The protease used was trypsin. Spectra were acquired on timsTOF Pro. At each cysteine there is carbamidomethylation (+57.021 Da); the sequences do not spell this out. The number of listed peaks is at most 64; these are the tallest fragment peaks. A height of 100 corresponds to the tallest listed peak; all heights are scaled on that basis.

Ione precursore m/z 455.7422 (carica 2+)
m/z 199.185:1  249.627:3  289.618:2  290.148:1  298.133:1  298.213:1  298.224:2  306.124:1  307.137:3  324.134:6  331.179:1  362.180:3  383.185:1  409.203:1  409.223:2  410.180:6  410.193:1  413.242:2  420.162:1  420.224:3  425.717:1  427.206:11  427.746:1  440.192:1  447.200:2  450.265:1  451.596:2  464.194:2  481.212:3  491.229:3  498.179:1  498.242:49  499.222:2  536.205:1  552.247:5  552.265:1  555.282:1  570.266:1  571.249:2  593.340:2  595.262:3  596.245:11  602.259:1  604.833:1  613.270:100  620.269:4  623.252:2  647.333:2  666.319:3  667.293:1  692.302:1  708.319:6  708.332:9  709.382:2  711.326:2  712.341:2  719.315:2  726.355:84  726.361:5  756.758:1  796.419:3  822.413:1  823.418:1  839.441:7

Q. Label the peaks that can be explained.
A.
* 290.148 = y2 +DR
* 427.206 = y3 +H
* 498.242 = y4 +A
* 249.627 = y4^2
* 613.270 = y5 +D
* 307.137 = y5^2
* 726.355 = y6 +I
* 839.441 = y7 +L
* 420.224 = y7^2
* 298.213 = b3 +ALI
* 413.242 = b4 +D
* 410.180 = y3-NH3
* 481.212 = y4-NH3
* 595.262 = y5-H2O
* 596.245 = y5-NH3
* 298.133 = y5-H2O^2
* 822.413 = y7-NH3
* 823.418 = y7-NH3 iso1

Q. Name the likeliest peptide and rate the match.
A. ALIDAHDR
Est. probability: 99%

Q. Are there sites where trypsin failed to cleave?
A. The peptide contains none.

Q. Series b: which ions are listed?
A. b3 and b4.

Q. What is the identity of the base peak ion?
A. mz=613.270; ion=y5; description=the last 5 residues (DAHDR), charge 1+